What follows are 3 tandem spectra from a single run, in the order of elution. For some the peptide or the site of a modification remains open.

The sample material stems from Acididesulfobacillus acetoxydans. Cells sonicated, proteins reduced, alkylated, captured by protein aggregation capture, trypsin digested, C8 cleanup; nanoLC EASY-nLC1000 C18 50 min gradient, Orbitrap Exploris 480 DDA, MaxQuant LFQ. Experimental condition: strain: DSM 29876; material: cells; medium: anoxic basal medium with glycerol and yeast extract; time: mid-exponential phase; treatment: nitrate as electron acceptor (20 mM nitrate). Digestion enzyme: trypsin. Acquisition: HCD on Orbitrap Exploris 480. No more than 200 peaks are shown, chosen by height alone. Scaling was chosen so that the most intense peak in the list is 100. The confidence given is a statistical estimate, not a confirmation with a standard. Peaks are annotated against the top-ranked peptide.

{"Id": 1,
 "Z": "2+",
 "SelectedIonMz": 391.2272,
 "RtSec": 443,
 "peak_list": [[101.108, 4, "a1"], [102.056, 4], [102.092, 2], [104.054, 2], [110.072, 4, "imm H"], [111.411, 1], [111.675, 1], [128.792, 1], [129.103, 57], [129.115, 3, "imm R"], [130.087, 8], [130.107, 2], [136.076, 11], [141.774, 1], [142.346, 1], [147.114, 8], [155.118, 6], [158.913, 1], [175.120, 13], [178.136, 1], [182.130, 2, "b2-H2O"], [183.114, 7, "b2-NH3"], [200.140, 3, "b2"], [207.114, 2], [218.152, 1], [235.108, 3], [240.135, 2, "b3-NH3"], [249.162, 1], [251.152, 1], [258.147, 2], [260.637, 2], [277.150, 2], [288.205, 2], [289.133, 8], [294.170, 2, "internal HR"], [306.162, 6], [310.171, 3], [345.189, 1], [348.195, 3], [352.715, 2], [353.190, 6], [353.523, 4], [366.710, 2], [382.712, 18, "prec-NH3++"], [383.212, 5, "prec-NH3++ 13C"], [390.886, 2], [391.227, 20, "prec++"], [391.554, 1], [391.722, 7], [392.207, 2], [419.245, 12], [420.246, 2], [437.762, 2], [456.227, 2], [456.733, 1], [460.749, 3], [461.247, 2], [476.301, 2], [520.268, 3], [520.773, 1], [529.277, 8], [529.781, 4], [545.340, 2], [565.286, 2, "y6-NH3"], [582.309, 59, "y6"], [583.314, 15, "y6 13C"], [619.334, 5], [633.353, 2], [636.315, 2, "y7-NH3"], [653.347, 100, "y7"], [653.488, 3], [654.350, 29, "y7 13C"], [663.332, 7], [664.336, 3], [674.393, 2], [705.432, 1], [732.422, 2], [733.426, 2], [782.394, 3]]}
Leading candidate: KAGGHRGV
Certainty: 35%
Runners-up: -

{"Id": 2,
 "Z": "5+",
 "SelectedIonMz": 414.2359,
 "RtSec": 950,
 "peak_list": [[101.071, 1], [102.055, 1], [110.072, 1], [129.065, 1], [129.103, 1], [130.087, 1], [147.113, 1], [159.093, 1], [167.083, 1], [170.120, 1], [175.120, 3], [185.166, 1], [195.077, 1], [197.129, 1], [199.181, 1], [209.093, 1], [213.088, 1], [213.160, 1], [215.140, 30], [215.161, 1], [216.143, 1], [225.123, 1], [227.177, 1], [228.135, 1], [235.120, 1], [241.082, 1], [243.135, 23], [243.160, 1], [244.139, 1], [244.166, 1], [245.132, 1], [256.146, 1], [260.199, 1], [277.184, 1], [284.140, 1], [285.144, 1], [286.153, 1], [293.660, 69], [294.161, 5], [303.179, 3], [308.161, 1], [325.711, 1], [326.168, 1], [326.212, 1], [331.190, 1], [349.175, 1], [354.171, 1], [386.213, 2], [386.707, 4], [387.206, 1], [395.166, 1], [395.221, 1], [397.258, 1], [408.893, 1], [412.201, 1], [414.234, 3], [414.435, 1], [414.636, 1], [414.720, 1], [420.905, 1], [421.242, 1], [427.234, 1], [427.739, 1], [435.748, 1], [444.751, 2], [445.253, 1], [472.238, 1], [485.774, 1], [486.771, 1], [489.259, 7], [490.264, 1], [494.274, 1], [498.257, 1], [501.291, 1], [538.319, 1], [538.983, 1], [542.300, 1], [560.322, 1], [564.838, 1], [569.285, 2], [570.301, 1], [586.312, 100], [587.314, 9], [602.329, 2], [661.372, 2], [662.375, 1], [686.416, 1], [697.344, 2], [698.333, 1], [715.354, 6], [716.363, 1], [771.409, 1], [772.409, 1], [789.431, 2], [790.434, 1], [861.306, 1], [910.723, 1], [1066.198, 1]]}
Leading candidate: none found

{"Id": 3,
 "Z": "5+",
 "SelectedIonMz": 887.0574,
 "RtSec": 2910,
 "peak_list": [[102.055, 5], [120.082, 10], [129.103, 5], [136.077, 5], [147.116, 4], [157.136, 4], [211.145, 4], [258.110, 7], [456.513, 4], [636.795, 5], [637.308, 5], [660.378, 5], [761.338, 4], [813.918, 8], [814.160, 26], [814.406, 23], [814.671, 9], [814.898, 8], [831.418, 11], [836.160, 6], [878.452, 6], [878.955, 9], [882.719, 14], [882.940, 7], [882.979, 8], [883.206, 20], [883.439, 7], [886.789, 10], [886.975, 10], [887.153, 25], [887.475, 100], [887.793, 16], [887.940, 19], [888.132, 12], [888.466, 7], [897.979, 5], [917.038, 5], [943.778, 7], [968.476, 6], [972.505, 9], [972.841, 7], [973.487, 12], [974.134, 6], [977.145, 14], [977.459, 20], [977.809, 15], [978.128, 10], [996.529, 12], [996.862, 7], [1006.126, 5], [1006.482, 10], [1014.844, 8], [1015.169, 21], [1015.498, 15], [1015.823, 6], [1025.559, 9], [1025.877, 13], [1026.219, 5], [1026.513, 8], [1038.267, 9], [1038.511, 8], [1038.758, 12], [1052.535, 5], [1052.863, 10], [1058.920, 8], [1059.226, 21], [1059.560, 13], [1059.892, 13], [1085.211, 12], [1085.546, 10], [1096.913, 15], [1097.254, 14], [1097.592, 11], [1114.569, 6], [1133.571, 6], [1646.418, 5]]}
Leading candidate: not identified